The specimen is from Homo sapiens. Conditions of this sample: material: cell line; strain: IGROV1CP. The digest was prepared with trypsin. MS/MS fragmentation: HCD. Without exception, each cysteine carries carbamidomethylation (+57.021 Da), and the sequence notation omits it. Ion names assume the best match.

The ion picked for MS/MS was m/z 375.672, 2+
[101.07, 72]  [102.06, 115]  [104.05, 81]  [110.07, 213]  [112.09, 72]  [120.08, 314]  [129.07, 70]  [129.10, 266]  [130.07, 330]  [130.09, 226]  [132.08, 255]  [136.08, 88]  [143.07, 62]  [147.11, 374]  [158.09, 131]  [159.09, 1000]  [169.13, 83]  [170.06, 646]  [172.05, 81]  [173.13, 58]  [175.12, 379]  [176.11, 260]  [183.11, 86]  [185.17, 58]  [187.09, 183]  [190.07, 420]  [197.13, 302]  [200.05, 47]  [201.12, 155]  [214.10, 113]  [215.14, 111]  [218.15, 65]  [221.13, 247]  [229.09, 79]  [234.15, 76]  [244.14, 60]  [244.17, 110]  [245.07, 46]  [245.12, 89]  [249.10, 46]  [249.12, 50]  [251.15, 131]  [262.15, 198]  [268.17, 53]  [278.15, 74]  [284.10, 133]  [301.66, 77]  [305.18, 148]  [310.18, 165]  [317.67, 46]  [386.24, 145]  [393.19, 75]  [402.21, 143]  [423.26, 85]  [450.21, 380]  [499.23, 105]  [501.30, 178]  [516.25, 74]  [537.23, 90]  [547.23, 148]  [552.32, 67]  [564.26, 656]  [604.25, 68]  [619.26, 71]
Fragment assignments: y1 +R 175.12 | y2 +S 262.15 | y3 +M 393.19 | y4 +G 450.21 | y5 +N 564.26 | y1-NH3 158.09 | y2-H2O 244.14 | y2-NH3 245.12 | y5-NH3 547.23 | b2-NH3 284.10 | imm. M 104.05 | imm. R-NH3 112.09 | imm. W 159.09
Likeliest peptide: WNGMSR (confidence 0.99)
Monoisotopic mass: 749.3279 Da; Intensity explained: 31%; Bond coverage: 5 of 5; Protein match: Exportin-5 (XPO5, Q9HAV4); Organism: Homo sapiens; Observed mass: 749.329 Da; Residues whose order the peaks leave open: none